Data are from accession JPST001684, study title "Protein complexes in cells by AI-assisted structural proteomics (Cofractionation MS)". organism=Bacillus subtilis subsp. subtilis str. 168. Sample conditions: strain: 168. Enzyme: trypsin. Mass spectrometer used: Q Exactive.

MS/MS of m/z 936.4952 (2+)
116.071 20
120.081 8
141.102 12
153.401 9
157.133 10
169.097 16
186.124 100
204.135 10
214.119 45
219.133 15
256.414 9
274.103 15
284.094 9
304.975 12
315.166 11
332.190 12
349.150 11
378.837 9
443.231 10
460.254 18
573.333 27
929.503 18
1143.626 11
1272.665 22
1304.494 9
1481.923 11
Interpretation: NVSDALETLNELLQQGK
Confidence: strong
Next best: none
PTMs: none; Molecular formula: C79H134N22O30; Calculated mass: 1870.9636 Da; Precursor mass error: +6.5 ppm; Share of listed intensity explained: 65%; Bond coverage: 8 of 16; Species: Bacillus subtilis; Measured neutral mass: 1870.976 Da; Stretches of unproven order: N1-V2, S3-L6, T8-L9, N10-L12, G16-K17
Fragment matches: 186.124 = a2 | 204.135 = y2 | 214.119 = b2 | 274.103 = SDA internal | 315.166 = y3-NH3 | 332.190 = y3 | 443.231 = y4-NH3 | 460.254 = y4 | 573.333 = y5 | 929.503 = y8 | 1143.626 = y10 | 1272.665 = y11